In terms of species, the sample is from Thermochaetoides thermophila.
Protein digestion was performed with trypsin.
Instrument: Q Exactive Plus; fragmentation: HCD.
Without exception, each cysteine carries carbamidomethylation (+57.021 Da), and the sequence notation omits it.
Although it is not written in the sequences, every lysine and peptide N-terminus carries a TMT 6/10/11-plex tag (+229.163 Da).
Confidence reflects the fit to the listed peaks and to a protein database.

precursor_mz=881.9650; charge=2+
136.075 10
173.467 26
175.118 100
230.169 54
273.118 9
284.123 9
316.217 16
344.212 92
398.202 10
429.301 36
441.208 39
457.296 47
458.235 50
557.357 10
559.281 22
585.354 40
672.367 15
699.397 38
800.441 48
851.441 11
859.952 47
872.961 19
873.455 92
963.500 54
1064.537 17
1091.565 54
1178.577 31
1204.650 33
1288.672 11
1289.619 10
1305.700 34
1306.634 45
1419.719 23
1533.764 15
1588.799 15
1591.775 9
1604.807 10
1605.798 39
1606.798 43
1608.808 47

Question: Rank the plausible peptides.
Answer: NIQNTYQLTPADR (99%)

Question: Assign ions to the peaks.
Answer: 175.118: y1 | 458.235: y4 | 559.281: y5 | 672.367: y6 | 1064.537: y9 | 1178.577: y10 | 1306.634: y11 | 1419.719: y12 | 344.212: b1 | 457.296: b2 | 585.354: b3 | 699.397: b4 | 800.441: b5 | 963.500: b6 | 1091.565: b7 | 1204.650: b8 | 1305.700: b9 | 1588.799: b12 | 273.118: y2-NH3 | 441.208: y4-NH3 | 1289.619: y11-NH3 | 1288.672: b9-NH3 | 316.217: a1 | 429.301: a2 | 557.357: a3 | 872.961: precursor-H2O²⁺ | 873.455: precursor-NH3²⁺ | 284.123: int PAD | 136.075: immonium Y | 230.169: whole tag

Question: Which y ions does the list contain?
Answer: y1, y4, y5, y6, y9, y10, y11 and y12.

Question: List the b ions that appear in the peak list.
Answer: b1, b2, b3, b4, b5, b6, b7, b8, b9 and b12.

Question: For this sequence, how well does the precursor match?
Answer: Error -3.3 ppm vs. calculated m/z 881.9679.